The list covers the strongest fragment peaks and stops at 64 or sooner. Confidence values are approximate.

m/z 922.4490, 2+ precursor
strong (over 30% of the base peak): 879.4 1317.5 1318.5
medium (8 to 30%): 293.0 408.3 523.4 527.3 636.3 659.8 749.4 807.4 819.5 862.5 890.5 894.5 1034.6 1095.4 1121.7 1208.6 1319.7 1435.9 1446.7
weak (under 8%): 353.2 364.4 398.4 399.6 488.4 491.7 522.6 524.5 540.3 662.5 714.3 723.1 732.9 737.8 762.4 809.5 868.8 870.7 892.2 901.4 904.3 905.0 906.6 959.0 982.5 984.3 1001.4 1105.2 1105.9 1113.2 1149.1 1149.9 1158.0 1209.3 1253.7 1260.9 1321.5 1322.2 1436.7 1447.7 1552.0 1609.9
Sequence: YAYEPADTALLLDNM(ox)K
Certainty: confident
Backbone bonds with an ion: 9 of 15
Source protein: Anterior gradient protein 2 homolog (AGR2, O95994)
Cleavage: one end was not made by the enzyme
Residues the ladder does not order: Y1-A2, P5-D7, T8-A9, N14-K16
Explained peaks:
* 408.3 = y3
* 523.4 = y4
* 524.5 = y4 M+1
* 527.3 = b4
* 636.3 = y5
* 659.8 = y12++
* 749.4 = y6
* 862.5 = y7
* 982.5 = b9
* 1034.6 = y9
* 1095.4 = b10
* 1208.6 = b11
* 1317.5 = y12
* 1318.5 = y12 M+1
* 1321.5 = b12
* 1446.7 = y13
* 1447.7 = y13 M+1
* 1609.9 = y14

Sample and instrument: Derived from Homo sapiens. Sample conditions: strain: RERF-LC-KJ; material: cells; health: lung adenocarcinoma. Peptides were generated by digestion with trypsin. Instrument used: LTQ Orbitrap. Fragmentation used: CID. Fragment masses are of low resolution, good to about 0.5 m/z.